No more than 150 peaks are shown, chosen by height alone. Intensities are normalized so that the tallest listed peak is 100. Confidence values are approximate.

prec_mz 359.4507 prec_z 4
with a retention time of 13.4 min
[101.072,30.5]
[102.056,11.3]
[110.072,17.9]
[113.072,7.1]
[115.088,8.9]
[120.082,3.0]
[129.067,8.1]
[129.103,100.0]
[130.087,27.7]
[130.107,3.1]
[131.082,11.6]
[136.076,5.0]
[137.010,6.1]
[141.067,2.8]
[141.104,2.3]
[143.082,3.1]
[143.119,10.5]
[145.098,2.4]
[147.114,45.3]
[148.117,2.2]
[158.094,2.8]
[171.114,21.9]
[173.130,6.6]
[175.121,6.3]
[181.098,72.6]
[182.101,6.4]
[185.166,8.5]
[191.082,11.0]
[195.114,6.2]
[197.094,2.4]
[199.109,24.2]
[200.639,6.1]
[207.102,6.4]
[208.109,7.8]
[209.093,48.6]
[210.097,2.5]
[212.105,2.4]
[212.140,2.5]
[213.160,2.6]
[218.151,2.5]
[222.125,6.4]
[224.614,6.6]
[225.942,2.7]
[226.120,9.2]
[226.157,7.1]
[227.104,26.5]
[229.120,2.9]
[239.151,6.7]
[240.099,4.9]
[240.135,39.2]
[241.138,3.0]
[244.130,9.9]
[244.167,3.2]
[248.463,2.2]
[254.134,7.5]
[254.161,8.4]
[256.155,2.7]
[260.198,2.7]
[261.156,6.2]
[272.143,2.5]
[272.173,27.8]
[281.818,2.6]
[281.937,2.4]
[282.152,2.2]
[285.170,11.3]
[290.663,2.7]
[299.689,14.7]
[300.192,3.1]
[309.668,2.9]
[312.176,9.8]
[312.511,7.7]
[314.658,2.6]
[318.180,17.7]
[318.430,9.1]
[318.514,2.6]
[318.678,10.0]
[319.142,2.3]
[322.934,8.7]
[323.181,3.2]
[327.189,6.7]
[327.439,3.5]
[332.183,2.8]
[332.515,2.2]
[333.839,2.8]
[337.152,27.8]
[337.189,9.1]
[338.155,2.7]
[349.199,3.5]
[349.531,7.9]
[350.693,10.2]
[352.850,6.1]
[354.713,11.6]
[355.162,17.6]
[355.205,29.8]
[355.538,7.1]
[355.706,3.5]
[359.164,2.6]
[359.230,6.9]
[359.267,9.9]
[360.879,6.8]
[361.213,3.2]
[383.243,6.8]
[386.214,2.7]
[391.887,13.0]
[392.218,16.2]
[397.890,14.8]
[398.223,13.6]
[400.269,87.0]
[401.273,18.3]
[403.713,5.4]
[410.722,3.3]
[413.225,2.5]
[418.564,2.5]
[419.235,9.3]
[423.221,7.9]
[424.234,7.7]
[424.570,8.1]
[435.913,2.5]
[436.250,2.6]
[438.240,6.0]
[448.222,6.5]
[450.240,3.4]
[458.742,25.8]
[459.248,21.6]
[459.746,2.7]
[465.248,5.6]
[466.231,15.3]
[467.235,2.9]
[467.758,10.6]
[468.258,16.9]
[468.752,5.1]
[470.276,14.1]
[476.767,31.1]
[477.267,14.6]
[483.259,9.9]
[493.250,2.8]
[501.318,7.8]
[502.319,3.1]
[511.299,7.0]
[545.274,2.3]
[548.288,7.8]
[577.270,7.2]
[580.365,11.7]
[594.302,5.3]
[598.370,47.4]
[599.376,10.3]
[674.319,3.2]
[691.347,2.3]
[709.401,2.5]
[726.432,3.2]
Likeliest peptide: EPQKPEQPTPRK 99%
Chemical formula: C62H103N19O20
Calculated mass: 1433.7627 Da
Error: +7.7 ppm
Precursor neutral mass: 1433.774 Da
Stretches of unproven order: P10-R11
Annotated peaks: 101.072 is imm Q, 102.056 is a1, 129.103 is y1-18, 130.087 is y1-17, 130.107 is y1-18 iso1, 147.114 is y1, 148.117 is y1 iso1, 199.109 is a2, 200.639 is y3^2, 209.093 is b2-18, 210.097 is b2-18 iso1, 226.120 is internal PQ, 226.157 is internal KP, 227.104 is b2, 254.161 is internal PR, 290.663 is b5^2, 299.689 is y5^2, 300.192 is y5^2 iso1, 318.180 is y8^3, 318.514 is y8^3 iso1, 327.189 is y11^4, 327.439 is y11^4 iso1, 337.152 is b3-18, 338.155 is b3-18 iso1, 354.713 is y6-18^2, 355.162 is b3, 355.205 is y6-17^2, 355.706 is y6-17^2 iso1, 383.243 is y3-17, 400.269 is y3, 401.273 is y3 iso1, 419.235 is y7-18^2, 435.913 is y11^3, 436.250 is y11^3 iso1, 465.248 is b4-18, 466.231 is b4-17, 467.235 is b4-17 iso1, 467.758 is y8-18^2, 468.258 is y8-17^2, 476.767 is y8^2, 477.267 is y8^2 iso1, 483.259 is b4, 501.318 is y4, 502.319 is y4 iso1, 580.365 is y5-18, 598.370 is y5, 599.376 is y5 iso1, 691.347 is b6-18, 709.401 is y6-17, 726.432 is y6

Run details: Organism of origin: Homo sapiens. Sample conditions: method: Q Exactive, LC-MS/MS. Protease: trypsin. Acquired with HCD fragmentation.